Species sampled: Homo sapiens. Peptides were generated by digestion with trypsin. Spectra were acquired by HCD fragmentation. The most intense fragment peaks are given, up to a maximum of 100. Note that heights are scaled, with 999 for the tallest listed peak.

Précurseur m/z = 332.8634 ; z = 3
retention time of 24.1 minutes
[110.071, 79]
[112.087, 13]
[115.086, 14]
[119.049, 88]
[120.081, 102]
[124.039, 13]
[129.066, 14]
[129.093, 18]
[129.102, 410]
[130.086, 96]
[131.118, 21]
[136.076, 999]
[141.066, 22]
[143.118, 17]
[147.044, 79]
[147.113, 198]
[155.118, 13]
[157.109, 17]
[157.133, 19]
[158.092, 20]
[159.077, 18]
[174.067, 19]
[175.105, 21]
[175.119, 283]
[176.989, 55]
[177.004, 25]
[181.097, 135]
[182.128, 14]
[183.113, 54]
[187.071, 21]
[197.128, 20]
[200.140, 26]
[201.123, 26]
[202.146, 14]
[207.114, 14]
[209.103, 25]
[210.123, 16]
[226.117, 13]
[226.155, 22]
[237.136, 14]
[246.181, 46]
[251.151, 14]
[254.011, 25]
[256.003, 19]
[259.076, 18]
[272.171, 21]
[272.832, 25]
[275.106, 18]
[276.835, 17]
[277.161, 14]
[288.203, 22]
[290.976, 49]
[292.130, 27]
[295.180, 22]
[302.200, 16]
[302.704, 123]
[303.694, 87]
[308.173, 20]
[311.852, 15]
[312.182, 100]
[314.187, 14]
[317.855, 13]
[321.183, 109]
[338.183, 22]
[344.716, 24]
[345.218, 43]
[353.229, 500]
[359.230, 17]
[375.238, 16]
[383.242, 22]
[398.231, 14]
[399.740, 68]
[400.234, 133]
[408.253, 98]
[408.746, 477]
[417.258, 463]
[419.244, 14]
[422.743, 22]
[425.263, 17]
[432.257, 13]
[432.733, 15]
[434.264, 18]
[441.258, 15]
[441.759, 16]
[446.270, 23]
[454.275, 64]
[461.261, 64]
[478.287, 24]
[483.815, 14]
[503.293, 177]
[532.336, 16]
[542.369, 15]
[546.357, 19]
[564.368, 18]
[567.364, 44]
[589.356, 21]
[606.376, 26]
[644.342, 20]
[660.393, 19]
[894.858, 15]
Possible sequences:
- YQVKFRR 0.98
Modified residues: none
Calculated mass: 995.5665 Da
Precursor mass error: +1.9 ppm
Matched intensity: 49%
Backbone bonds with an ion: 5 of 6
Source protein: Large ribosomal subunit protein uL18 (RPL5, P46777)
Observed mass: 995.568 Da
Peak identities: 112.087: immonium R-NH3 | 120.081: immonium F | 136.076: immonium Y | 157.109: y1-H2O+ | 158.092: y1-NH3+ | 175.119: y1+ | 275.106: b2-NH3+ | 292.130: b2+ | 295.180: y4-NH3++ | 303.694: y4++ | 344.716: y5-NH3++ | 353.229: y5++ | 375.238: VKF internal | 408.746: y6-NH3++ | 417.258: y6++ | 461.261: y3-NH3+ | 478.287: y3+ | 589.356: y4-NH3+ | 606.376: y4+